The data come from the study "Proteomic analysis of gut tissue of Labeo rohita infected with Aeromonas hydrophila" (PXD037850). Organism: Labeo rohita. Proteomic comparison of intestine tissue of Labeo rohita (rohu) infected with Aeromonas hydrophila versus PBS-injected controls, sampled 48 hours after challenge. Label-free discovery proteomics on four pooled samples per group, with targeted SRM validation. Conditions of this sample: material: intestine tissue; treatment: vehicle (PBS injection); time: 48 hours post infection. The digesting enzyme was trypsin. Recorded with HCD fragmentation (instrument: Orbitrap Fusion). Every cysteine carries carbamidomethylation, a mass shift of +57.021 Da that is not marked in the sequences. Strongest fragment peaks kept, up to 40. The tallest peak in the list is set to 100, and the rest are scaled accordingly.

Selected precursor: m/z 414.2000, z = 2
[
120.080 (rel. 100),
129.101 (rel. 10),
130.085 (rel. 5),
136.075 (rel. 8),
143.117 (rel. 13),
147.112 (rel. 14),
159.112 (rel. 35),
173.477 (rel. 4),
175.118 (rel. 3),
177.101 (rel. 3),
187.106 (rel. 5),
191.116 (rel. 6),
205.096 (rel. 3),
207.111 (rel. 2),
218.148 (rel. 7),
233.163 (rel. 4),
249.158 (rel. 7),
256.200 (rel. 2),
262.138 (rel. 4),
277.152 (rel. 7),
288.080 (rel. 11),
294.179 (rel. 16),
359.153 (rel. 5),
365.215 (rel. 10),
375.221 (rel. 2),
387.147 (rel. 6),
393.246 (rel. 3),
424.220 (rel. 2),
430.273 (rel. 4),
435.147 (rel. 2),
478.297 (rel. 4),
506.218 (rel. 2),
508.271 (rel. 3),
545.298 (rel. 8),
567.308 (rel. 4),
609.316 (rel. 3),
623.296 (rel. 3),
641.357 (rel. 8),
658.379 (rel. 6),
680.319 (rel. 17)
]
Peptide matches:
- FGDDVFK, 0.99
Modified residues: none | Error: -0.8 ppm | Bonds covered: 6 of 6 | Observed mass: 826.385 Da | Order not fixed by the main ion series: none
What each peak is: immonium F at 120.080, y1-H2O+ at 129.101, y1-NH3+ at 130.085, y1+ at 147.112, a2+ at 177.101, b2+ at 205.096, y2-NH3+ at 277.152, internal-GDD at 288.080, y2+ at 294.179, internal-GDDV at 387.147, y3+ at 393.246, b4+ at 435.147, y4+ at 508.271, y5+ at 623.296, y6+ at 680.319